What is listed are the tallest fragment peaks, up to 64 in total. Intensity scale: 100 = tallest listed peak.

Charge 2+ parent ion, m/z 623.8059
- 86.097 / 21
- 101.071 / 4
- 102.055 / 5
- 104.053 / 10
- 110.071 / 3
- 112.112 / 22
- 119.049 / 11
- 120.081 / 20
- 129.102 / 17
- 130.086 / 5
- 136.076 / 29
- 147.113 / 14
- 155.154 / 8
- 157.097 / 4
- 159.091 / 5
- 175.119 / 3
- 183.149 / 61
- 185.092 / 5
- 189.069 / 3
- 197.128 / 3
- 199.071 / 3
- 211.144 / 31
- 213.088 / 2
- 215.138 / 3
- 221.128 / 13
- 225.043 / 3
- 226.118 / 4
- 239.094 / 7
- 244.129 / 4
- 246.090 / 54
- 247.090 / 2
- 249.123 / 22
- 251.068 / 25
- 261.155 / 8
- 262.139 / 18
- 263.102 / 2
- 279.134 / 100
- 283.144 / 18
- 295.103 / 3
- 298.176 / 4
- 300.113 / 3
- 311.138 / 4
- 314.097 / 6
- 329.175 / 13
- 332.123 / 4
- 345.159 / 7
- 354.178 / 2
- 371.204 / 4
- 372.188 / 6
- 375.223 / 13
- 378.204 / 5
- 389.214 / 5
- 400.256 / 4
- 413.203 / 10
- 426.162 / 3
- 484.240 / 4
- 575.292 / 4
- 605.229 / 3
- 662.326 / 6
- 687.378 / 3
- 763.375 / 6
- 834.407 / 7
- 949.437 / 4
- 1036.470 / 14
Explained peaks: 147.113 = y1 +K, 261.155 = y2 +N, 389.214 = y3 +Q, 575.292 = y4 +W, 662.326 = y5 +S, 763.375 = y6 +T, 834.407 = y7 +A, 949.437 = y8 +D, 1036.470 = y9 +S, 211.144 = b2 +[+26.0157]-LA, 298.176 = b3 +S, 413.203 = b4 +D, 484.240 = b5 +A, 129.102 = y1-H2O, 130.086 = y1-NH3, 244.129 = y2-NH3, 371.204 = y3-H2O, 372.188 = y3-NH3, 112.112 = a1, 183.149 = a2, 86.097 = Imm-L/I, 101.071 = Imm-Q, 159.091 = Imm-W
Best candidate: [+26.0157]-LASDATSWQNK
Estimated confidence: fairly confident
Other contenders: n/a
Error: -1.4 ppm; Explained intensity: 37%; Bonds covered: 9 of 10

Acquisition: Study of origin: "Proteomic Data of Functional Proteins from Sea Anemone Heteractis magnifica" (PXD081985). Sample details: organism: Heteractis magnifica; material: tentacle tissue. Protein digestion was performed with trypsin. Fragment spectra were generated by HCD and measured on Q Exactive.